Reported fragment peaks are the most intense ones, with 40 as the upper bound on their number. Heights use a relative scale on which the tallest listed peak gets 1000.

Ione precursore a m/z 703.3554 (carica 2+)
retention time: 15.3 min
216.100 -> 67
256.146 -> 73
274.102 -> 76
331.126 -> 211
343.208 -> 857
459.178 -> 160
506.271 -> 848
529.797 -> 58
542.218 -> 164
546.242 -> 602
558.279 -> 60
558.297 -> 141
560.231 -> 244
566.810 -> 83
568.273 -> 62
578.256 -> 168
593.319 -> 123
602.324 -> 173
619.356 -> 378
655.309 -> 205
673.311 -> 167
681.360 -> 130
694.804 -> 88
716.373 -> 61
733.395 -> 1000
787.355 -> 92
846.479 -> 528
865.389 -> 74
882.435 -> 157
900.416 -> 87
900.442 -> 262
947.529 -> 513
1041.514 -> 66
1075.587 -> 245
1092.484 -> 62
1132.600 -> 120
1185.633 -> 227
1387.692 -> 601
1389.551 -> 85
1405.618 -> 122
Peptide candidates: {"DSAGQTLNLYPAR": "confident, 99%"}
Elemental formula: C60H96N18O21 | Calculated monoisotopic mass: 1404.6997 Da | Precursor mass error: -2.5 ppm | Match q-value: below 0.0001 | Protein's organism: Akkermansia muciniphila | Observed mass: 1404.696 Da
Fragment annotation:
mz,ion
733.395,y6
343.208,y3
506.271,y4
846.479,y7
947.529,y8
619.356,y5
900.442,b9
1075.587,y9
560.231,b6
1185.633,y11-H2O
331.126,b4
655.309,b7-H2O
602.324,y11++
673.311,b7
542.218,b6-H2O
459.178,b5
882.435,b9-H2O
558.297,y10-NH3++
593.319,y11-H2O++
1132.600,y10
787.355,b8
566.810,y10++
274.102,b3
716.373,y6-NH3

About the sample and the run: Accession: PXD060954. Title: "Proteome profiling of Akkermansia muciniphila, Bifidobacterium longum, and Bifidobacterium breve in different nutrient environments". The biological source of the sample is Akkermansia muciniphila ATCC BAA-835. Cell pellets lysed in 8 M urea, reduced, FASP alkylation and trypsin digestion, C18 ZipTip desalting; nanoElute C18 (25 cm Aurora) separation on a timsTOF Pro in positive DDA-PASEF mode; spectral counting (NSAF) quantification. Experimental condition: strain: ATCC BAA-835; treatment: monoculture; medium: BHI base medium; material: cell pellet; time: 24 h. Enzyme: trypsin. The spectra were recorded on timsTOF Pro.